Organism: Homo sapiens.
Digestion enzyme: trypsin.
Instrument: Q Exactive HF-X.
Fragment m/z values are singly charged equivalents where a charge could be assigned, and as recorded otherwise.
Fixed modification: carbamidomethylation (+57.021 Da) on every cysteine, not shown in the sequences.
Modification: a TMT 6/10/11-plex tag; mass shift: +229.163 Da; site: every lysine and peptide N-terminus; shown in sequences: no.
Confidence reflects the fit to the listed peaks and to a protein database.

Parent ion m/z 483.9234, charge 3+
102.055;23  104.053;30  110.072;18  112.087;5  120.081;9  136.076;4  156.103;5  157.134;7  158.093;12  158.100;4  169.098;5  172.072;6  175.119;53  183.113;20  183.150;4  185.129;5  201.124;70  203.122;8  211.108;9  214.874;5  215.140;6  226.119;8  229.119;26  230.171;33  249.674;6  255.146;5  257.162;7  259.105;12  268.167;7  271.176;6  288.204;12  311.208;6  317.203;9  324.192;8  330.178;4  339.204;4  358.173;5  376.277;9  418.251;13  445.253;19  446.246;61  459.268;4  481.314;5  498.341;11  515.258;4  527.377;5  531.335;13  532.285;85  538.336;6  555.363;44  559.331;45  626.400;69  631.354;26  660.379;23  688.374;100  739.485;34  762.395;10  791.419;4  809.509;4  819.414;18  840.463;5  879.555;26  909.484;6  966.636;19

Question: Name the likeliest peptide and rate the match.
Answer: SELEMVSGNVR, 99%

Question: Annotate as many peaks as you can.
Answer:
| m/z | ion |
|---|---|
| 175.119 | y1 +R |
| 445.253 | y4 +GNV |
| 532.285 | y5 +S |
| 631.354 | y6 +V |
| 762.395 | y7 +M |
| 317.203 | b1 +S |
| 446.246 | b2 +E |
| 559.331 | b3 +L |
| 688.374 | b4 +E |
| 819.414 | b5 +M |
| 158.093 | y1-17 |
| 257.162 | y2-17 |
| 515.258 | y5-17 |
| 418.251 | a2 |
| 531.335 | a3 |
| 660.379 | a4 |
| 791.419 | a5 |
| 172.072 | GN internal |
| 259.105 | SGN internal |
| 358.173 | VSGN internal |
| 102.055 | imm. E |
| 104.053 | imm. M |
| 112.087 | imm. R-17 |
| 230.171 | cleaved tag |

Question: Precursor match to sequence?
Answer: Against the calculated m/z of 483.9238, the error is -0.9 ppm.

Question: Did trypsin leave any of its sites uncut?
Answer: Count: 0.